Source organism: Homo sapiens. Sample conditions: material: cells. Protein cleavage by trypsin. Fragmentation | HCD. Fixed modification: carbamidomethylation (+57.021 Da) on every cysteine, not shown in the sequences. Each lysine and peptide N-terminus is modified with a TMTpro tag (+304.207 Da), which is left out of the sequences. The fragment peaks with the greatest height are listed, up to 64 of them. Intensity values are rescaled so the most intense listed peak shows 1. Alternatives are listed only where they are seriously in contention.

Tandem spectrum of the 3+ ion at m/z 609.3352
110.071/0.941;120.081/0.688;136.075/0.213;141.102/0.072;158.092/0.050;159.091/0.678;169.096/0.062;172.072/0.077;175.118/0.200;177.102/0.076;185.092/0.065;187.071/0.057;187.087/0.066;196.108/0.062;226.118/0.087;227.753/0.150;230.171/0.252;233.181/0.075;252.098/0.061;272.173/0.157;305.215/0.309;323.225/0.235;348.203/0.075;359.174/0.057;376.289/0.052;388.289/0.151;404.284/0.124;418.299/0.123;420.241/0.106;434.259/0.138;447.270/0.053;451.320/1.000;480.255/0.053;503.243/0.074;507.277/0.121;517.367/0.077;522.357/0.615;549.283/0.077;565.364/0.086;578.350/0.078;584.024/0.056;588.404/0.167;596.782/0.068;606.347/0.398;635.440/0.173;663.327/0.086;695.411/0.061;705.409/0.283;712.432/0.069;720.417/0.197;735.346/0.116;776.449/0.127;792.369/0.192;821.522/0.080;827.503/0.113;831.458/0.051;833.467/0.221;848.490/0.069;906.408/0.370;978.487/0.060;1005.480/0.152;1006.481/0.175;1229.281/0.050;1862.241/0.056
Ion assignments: {"451.320": "y1", "522.357": "y2", "635.440": "y3", "821.522": "y4", "434.259": "b1", "549.283": "b2", "735.346": "b4", "792.369": "b5", "906.408": "b6", "1005.480": "b7", "159.091": "Imm-W", "305.215": "intact tag", "1006.481": "b7 13C"}
Sequence: EDGEGNVWIAK, firm
Mods: only the fixed ones
Calculated mass: 1824.9867 Da
Mass error: -1.6 ppm
Share of listed intensity explained: 37%
Cleavages seen: 9 of 10
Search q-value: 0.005
From protein: Tubulin--tyrosine ligase (TTL, Q8NG68)
Organism: Homo sapiens
Observed mass: 1824.984 Da
Stretches of unproven order: G3-E4